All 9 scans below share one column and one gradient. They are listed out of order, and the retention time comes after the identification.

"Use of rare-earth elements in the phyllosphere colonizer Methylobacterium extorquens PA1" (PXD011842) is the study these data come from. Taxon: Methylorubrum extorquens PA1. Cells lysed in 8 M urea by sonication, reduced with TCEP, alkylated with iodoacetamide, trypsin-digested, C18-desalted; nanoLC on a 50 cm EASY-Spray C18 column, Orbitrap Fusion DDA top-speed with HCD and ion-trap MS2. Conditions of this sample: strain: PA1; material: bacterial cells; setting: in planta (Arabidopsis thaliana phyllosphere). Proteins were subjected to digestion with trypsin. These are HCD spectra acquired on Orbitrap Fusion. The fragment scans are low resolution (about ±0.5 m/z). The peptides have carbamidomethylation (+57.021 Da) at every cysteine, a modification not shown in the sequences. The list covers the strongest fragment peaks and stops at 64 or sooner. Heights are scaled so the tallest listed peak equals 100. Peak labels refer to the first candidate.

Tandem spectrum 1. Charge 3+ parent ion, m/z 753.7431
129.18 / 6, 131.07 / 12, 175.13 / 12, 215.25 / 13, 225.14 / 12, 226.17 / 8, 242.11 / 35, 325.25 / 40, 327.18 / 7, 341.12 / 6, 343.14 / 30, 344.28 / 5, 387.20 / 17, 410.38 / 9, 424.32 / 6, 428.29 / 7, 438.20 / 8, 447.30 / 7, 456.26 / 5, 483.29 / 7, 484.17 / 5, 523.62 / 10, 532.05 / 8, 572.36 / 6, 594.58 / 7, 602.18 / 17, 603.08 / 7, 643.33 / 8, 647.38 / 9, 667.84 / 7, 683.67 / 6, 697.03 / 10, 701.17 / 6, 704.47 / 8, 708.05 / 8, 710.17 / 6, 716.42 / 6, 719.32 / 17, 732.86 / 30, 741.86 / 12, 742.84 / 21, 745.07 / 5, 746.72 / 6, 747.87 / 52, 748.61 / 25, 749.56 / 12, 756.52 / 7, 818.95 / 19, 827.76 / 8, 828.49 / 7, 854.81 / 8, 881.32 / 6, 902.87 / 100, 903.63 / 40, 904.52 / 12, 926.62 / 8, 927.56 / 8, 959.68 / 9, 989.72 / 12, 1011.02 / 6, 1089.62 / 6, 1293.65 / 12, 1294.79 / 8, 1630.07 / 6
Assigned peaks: 175.13 [y1], 225.14 [b2-17], 242.11 [b2], 325.25 [b3-18], 343.14 [b3], 387.20 [y3], 428.29 [a4], 438.20 [b4-18], 456.26 [b4], 572.36 [y5], 602.18 [y18^3], 643.33 [y6], 647.38 [y12^2], 708.05 [b14-18^2], 732.86 [y14^2], 747.87 [p-18^3], 756.52 [y7], 902.87 [y18^2], 926.62 [y9], 1089.62 [y10], 1293.65 [y12], 1294.79 [y12+i]
Best hit: LQTLPAGDGLGFYVALAGKPDR (99%)
RT: 81.9 min

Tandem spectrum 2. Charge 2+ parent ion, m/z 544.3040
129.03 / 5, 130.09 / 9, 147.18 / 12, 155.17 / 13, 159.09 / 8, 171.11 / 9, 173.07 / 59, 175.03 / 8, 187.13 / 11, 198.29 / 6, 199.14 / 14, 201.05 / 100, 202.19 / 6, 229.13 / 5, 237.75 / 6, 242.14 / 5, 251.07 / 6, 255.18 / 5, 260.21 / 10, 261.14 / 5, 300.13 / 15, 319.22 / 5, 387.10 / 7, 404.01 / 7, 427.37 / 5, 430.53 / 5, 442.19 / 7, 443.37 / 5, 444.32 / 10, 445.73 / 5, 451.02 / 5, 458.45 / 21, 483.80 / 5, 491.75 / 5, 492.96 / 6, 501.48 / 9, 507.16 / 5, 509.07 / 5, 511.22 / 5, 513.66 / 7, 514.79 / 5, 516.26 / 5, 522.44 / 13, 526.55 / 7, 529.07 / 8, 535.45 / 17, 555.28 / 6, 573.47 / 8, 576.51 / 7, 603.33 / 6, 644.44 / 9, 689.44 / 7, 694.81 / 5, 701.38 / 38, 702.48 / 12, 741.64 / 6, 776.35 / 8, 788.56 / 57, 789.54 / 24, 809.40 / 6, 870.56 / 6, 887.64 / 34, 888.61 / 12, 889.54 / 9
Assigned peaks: 130.09 [y1-17], 147.18 [y1], 173.07 [a2], 201.05 [b2], 242.14 [y2-18], 260.21 [y2], 300.13 [b3], 387.10 [b4], 444.32 [y4 or b5], 535.45 [p-18^2], 573.47 [y5], 644.44 [y6 or b7], 701.38 [y7], 702.48 [y7+i], 788.56 [y8], 789.54 [y8+i], 870.56 [y9-17], 887.64 [y9], 888.61 [y9+i]
Best hit: AEVSGAEALLK (99%)
RT: 46.5 min

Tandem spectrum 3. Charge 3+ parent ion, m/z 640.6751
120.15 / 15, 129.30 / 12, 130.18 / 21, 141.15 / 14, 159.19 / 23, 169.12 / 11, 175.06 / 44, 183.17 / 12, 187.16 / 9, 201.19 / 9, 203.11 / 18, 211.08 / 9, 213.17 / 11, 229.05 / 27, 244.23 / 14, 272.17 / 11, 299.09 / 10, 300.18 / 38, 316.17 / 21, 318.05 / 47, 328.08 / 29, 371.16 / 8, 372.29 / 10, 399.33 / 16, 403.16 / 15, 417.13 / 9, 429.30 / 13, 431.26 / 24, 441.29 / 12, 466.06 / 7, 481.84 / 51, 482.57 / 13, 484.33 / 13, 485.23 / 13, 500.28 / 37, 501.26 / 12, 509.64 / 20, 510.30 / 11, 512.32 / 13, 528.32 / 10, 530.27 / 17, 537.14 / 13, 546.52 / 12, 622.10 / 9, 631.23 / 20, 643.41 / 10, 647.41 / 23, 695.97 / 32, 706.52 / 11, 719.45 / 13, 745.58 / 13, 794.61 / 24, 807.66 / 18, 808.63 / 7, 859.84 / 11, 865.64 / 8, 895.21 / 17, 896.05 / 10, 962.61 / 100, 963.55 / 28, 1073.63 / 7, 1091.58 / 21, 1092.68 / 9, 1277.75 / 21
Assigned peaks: 120.15 [imm(F)], 159.19 [imm(W)], 175.06 [a2], 203.11 [b2], 244.23 [y2], 300.18 [b3-18], 318.05 [b3], 372.29 [y3], 431.26 [b4], 481.84 [y9^2], 500.28 [y5], 501.26 [y5+i], 512.32 [b5-18], 528.32 [b9^2], 530.27 [b5], 546.52 [y10^2], 643.41 [b6], 647.41 [y6], 695.97 [y12^2], 745.58 [y13^2], 794.61 [y7], 859.84 [y15^2], 865.64 [y8], 895.21 [y16^2], 962.61 [y9], 963.55 [y9+i], 1073.63 [y10-18], 1091.58 [y10], 1092.68 [y10+i], 1277.75 [y11]
Best hit: MADLVLWEPAFFGAKPK (99%)
RT: 89.4 min

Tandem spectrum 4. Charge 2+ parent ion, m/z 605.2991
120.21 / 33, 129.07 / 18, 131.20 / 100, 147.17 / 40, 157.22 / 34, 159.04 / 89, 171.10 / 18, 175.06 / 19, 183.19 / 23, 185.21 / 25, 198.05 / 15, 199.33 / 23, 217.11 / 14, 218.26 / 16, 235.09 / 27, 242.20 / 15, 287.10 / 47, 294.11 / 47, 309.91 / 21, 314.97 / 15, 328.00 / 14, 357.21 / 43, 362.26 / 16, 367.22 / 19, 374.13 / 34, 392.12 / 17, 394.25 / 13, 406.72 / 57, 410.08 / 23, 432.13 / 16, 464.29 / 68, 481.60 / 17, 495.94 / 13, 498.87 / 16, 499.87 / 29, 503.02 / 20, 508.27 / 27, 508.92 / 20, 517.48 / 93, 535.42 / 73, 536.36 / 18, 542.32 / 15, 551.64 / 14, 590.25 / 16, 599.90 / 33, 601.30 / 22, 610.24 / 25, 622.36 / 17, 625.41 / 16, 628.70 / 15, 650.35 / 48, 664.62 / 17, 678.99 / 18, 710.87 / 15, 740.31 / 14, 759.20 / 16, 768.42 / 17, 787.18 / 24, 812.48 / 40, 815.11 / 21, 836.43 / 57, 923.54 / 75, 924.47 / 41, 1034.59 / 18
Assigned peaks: 120.21 [imm(F)], 129.07 [y1-18], 131.20 [a2], 147.17 [y1], 287.10 [b3], 294.11 [y2], 357.21 [b4-17], 374.13 [b4], 464.29 [y4], 542.32 [b5-18], 650.35 [y6], 836.43 [y7], 923.54 [y8], 924.47 [y8+i]
Best hit: SAQSWGEGLFK (99%)
RT: 61.9 min

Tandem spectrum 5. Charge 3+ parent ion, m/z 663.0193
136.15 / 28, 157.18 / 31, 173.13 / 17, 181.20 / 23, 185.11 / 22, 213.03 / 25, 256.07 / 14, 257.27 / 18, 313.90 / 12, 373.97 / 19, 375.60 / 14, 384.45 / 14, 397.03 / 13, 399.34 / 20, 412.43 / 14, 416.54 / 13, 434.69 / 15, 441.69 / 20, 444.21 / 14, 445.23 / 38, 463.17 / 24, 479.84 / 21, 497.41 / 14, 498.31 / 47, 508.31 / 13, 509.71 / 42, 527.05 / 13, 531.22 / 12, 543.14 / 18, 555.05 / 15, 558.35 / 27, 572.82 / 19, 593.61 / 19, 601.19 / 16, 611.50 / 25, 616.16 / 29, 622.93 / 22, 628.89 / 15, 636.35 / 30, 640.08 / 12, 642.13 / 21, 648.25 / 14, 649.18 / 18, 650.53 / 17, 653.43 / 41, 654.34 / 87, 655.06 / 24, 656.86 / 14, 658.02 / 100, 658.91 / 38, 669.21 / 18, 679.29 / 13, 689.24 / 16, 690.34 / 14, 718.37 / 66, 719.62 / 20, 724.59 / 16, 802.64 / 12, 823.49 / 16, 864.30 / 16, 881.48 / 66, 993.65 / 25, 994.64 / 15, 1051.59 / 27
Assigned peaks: 136.15 [imm(Y)], 157.18 [a2 or y1-18], 185.11 [b2], 412.43 [b10^2], 445.23 [y4], 497.41 [b12^2], 498.31 [b7], 558.35 [y5], 611.50 [b8], 689.24 [y12^2], 718.37 [y6], 823.49 [b10], 881.48 [y7], 993.65 [b12], 1051.59 [y9]
Best hit: ALAGGGALPDIGLYCLNGVR (99%)
RT: 87.2 min

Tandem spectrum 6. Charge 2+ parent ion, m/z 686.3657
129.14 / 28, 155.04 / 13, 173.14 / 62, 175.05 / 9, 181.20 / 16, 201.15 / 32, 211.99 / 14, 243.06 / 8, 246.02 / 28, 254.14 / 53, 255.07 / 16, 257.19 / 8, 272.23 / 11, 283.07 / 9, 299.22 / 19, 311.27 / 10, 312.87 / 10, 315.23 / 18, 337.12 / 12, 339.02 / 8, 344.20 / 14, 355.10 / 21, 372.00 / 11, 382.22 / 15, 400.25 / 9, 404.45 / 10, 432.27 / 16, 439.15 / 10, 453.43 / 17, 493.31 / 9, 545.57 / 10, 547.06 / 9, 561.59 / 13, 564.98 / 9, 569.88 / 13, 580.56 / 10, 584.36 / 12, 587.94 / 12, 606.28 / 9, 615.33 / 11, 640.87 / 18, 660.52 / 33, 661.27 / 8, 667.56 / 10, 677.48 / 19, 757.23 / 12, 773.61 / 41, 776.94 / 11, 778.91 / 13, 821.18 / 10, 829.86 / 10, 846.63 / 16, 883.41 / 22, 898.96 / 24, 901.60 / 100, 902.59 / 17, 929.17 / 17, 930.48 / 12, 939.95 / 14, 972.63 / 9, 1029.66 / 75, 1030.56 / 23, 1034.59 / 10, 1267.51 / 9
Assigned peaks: 173.14 [b2], 175.05 [y1], 246.02 [y2], 254.14 [b3-18], 272.23 [b3], 315.23 [a4], 344.20 [y3-17], 382.22 [b5-18], 400.25 [b5], 432.27 [y4], 453.43 [b6-18], 660.52 [y6], 677.48 [p-18^2], 773.61 [y7], 901.60 [y9], 902.59 [y9+i], 972.63 [y10], 1029.66 [y11], 1030.56 [y11+i]
Best hit: ATVAGAGALLDADAR (99%)
RT: 54.3 min

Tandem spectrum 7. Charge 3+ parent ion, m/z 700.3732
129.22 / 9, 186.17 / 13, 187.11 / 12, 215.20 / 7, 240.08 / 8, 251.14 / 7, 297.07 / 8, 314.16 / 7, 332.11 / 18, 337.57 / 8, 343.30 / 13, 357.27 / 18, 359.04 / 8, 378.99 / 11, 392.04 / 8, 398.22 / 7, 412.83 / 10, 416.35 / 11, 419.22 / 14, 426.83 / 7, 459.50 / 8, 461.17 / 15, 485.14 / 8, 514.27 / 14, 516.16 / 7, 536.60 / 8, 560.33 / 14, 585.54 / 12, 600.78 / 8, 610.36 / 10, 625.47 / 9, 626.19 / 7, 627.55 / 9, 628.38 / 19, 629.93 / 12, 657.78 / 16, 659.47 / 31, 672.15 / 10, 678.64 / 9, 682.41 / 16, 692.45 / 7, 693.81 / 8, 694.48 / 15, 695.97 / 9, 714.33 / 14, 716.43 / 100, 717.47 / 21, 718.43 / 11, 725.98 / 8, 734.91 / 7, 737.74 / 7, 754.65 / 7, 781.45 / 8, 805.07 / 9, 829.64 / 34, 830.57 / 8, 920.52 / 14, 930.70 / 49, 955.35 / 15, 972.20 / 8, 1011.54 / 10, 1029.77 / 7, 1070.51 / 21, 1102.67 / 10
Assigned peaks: 129.22 [b2 or y1-18], 314.16 [y3-18], 332.11 [y3], 357.27 [b4], 359.04 [y7^2], 461.17 [y4], 560.33 [y5], 585.54 [b12^2], 610.36 [b7-18], 628.38 [b7], 659.47 [y6], 672.15 [y13^2], 692.45 [b14^2], 694.48 [p-18^3], 716.43 [y7], 717.47 [y7+i], 829.64 [y8], 830.57 [y8+i], 930.70 [y9], 1029.77 [y10], 1070.51 [b11]
Best hit: AGLDSLAEGQQVTLGVVEGQK (99%)
RT: 76.9 min

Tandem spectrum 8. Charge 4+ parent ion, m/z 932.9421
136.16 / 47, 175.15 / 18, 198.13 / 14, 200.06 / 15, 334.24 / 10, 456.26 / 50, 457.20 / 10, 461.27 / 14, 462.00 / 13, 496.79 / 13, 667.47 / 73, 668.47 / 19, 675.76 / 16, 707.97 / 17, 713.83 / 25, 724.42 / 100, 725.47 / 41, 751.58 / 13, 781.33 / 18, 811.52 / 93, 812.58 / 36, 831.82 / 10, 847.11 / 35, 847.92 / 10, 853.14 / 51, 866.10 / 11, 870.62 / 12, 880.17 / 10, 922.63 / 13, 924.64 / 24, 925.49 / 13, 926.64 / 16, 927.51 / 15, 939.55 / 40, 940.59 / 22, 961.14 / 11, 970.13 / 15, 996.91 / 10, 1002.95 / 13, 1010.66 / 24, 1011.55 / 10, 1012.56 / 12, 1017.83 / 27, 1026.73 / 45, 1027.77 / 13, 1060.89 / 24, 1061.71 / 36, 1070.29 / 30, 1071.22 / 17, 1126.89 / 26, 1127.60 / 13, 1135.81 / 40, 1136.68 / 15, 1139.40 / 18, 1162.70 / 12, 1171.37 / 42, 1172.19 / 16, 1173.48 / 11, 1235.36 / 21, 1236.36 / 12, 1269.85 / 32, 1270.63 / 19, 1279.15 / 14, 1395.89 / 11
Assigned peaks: 136.16 [imm(Y)], 175.15 [y1], 334.24 [y6^2], 456.26 [y4], 457.20 [y4+i], 667.47 [y6], 668.47 [y6+i], 713.83 [b18^3], 724.42 [y7], 725.47 [y7+i], 781.33 [b20^3], 811.52 [y8], 812.58 [y8+i], 853.14 [b14^2 or b22^3], 922.63 [y9-17], 926.64 [b15^2], 939.55 [y9], 940.59 [y9+i], 961.14 [b16-18^2], 970.13 [b16^2], 1010.66 [y10], 1011.55 [y10+i], 1026.73 [b17^2], 1070.29 [b18^2], 1135.81 [b19^2], 1171.37 [b20^2], 1235.36 [b21^2], 1269.85 [b22-18^2], 1395.89 [b24^2]
Best hit: FDRVYGQQQVM[Oxidation]AHQM[Oxidation]SISMAQSYAQSGPNPALR (95%)
RT: 55.2 min

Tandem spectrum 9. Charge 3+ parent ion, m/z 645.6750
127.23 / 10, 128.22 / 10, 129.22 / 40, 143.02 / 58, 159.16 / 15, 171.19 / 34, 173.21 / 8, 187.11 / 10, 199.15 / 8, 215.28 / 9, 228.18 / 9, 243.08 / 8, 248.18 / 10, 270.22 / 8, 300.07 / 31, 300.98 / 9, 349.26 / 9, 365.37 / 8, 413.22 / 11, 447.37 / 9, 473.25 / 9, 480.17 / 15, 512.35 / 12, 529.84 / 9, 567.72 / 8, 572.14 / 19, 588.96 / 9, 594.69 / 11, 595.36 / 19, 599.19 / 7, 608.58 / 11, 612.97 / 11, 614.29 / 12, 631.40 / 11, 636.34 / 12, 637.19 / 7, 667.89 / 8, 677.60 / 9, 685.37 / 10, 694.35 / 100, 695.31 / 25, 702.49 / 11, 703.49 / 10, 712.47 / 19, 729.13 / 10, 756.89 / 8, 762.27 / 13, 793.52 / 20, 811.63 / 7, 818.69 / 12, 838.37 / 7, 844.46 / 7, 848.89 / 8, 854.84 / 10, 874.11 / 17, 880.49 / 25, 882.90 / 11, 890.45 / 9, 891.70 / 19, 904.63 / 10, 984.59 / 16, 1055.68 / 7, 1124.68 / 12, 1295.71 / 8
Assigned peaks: 129.22 [y1-18], 143.02 [a2], 171.19 [b2], 248.18 [y2], 300.07 [b3], 349.26 [y3], 413.22 [b4], 480.17 [y4], 512.35 [b5], 572.14 [b12^2], 595.36 [y5], 694.35 [y6], 695.31 [y6+i], 712.47 [y14^2], 762.27 [y15^2], 793.52 [y7], 818.69 [y16^2], 844.46 [b17^2], 874.11 [y17-18^2], 880.49 [y8], 882.90 [y17^2], 984.59 [b10], 1055.68 [b11], 1124.68 [b12-18], 1295.71 [y13]
Best hit: GIELVKGSAEASVVDMTTK (99%)
RT: 58.5 min